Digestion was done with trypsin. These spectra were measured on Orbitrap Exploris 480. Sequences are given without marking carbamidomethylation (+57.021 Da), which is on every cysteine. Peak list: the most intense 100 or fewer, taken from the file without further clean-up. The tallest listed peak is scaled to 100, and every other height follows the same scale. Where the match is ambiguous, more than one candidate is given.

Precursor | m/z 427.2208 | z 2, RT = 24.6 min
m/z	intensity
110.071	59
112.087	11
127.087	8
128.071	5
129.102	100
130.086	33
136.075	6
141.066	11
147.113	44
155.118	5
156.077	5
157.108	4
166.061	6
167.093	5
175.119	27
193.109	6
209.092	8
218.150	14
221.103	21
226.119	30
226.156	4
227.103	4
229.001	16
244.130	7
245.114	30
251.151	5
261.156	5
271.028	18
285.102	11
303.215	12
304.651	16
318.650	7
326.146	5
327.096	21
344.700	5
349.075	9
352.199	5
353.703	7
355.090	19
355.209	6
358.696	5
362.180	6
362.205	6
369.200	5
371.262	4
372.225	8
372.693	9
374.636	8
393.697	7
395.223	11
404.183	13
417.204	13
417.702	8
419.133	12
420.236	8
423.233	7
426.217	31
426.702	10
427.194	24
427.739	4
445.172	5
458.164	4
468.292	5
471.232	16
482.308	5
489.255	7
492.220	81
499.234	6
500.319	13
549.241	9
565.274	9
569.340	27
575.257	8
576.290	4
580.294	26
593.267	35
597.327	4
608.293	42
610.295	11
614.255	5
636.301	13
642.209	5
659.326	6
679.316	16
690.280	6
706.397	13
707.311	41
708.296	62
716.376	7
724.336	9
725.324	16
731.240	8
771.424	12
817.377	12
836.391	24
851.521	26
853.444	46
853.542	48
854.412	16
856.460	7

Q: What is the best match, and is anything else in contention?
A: M[Oxidation]HTIHAK [0.99]

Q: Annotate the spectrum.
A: imm H (110.071), y(1)-H2O (129.102), y(1)-NH3 (130.086), y(1) (147.113), y(2) (218.150), b(2)-CH4SO (221.103), b(2) (285.102), b(5) 2+ (318.650), y(6)-H2O 2+ (344.700), y(6) 2+ (353.703), y(3) (355.209), precursor-CH4SO 2+ (395.223), y(4) (468.292), b(4) (499.234), y(5) (569.340), y(6) (706.397)

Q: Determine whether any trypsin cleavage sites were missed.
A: There are none.

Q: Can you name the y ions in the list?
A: y1, y2, y3, y4, y5 and y6.

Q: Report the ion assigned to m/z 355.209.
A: The ion at m/z 355.209 is y(3), corresponding to the last 3 residues (HAK), charge 1+.

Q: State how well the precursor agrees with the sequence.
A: The error is -0.7 ppm, given a calculated m/z of 427.2211.